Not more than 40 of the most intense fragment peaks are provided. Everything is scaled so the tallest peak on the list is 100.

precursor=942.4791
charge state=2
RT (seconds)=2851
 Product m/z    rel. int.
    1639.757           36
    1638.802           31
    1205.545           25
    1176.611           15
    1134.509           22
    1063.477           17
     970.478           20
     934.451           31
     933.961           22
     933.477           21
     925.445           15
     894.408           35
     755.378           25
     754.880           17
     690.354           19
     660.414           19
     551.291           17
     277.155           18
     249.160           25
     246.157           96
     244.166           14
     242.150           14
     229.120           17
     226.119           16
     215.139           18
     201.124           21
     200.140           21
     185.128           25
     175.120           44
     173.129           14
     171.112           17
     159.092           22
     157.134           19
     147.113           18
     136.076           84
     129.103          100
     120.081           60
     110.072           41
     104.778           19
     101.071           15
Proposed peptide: IFDEIRDIFAMTADAR (high, 90%)
Modified residues: none; Elemental formula: C83H130N22O26S; Monoisotopic mass: 1882.9247 Da; Explained intensity: 30%; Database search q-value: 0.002; Protein: UvrABC system protein A (uvrA, Q72AK5); Measured neutral mass: 1882.944 Da
Annotated peaks: immonium F 120.081; y(1) 175.120; y(2) 246.157; y(12)++ 690.354; y(13)++ 754.880; y(13)++ M+1 755.378; parent-H2O++ 933.477; parent-NH3++ 933.961; b(14) 1638.802

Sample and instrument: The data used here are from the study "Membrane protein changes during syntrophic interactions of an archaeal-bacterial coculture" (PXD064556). Species listed for the study: Nitratidesulfovibrio vulgaris str. Hildenborough and Methanococcus maripaludis S2. Recorded for this sample: material: whole cells; medium: CCMA medium, anaerobic, 37 °C; time: stationary phase. Enzyme used for proteolysis: trypsin. Fragmentation: HCD; instrument: Orbitrap Exploris 480.